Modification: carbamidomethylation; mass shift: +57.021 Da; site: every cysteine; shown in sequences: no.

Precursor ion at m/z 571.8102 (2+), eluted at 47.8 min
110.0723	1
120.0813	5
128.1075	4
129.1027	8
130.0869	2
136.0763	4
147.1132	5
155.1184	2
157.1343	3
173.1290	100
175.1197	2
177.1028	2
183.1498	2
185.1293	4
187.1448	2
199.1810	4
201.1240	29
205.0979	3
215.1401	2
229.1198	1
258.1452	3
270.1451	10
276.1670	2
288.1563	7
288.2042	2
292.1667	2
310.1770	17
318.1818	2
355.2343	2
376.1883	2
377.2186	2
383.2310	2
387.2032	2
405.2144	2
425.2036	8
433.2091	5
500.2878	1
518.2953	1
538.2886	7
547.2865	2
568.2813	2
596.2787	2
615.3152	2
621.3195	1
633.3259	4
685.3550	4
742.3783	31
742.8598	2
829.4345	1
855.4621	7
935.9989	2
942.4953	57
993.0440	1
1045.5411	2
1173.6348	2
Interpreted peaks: 147.11 [y1]; 310.18 [y2]; 425.20 [y3]; 538.29 [y4]; 685.36 [y5]; 742.38 [y6]; 855.46 [y7]; 942.50 [y8]; 201.12 [b2]; 288.16 [b3]; 129.10 [y1-H2O]; 130.09 [y1-NH3]; 292.17 [y2-H2O]; 270.15 [b3-H2O]; 383.23 [b4-H2O]; 173.13 [a2]; 177.10 [GF-CO internal]; 205.10 [GF internal]; 229.12 [LD internal]; 258.15 [SIG internal]; 318.18 [IGF internal]; 376.19 [FLD internal]; 405.21 [SIGF internal]; 433.21 [GFLD internal]; 120.08 [Imm-F]; 136.08 [Imm-Y]
ID: TVSIGFLDYK
Confidence: high
Modifications: none; Chemical formula: C54H83N11O16; Theoretical neutral mass: 1141.6019 Da; Mass error: +3.4 ppm; Explained intensity: 84%; Backbone bonds with an ion: 8 of 9; Protein's organism: Homo sapiens; Residues the ladder does not order: T1-V2

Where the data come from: Sample: Homo sapiens. Peptide fragmentation: HCD.